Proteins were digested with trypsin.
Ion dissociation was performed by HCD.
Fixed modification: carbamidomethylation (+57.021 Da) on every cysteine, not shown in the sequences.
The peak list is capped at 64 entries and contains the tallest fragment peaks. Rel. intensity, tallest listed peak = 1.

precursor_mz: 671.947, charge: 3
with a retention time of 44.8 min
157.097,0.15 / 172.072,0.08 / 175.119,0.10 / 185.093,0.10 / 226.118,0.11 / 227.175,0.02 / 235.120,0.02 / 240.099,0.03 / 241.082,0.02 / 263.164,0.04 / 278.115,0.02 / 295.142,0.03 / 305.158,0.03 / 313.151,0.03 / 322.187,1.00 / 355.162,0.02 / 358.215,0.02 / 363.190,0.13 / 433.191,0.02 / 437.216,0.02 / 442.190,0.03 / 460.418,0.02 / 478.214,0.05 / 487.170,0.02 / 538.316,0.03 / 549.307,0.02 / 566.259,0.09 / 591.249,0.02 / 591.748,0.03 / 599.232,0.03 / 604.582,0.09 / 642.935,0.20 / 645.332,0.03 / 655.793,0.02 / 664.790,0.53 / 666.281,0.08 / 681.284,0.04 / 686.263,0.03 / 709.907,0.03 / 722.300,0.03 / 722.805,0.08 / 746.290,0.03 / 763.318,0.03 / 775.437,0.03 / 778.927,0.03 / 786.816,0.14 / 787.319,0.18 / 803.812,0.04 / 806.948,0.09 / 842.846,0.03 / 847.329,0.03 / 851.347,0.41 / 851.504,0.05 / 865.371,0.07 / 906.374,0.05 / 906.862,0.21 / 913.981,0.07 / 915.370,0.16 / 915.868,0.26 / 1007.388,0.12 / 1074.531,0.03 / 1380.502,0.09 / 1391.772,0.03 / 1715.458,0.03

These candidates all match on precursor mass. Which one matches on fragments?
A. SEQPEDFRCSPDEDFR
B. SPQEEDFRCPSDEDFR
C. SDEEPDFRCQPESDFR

(B)
Compare the matched b and y ions: 13 for A, 17 for B and 5 for C.

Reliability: firm
Annotated peaks: 175.119 -> y1, 322.187 -> y2, 437.216 -> y3, 566.259 -> y4, 681.284 -> y5, 865.371 -> y7, 433.191 -> y7++, 591.249 -> y9++, 664.790 -> y10++, 722.300 -> y11++, 786.816 -> y12++, 851.347 -> y13++, 915.370 -> y14++, 642.935 -> y15+++, 185.093 -> b2, 313.151 -> b3, 442.190 -> b4, 686.263 -> b6, 305.158 -> y2-NH3, 1007.388 -> y8-H2O, 655.793 -> y10-H2O++, 906.374 -> y14-H2O++, 906.862 -> y14-NH3++, 295.142 -> b3-H2O, 157.097 -> a2, 666.281 -> precursor-NH3+++, 226.118 -> PQ internal, 355.162 -> PQE internal, 599.232 -> PQEED internal, 591.748 -> y9++ M+1, 787.319 -> y12++ M+1, 915.868 -> y14++ M+1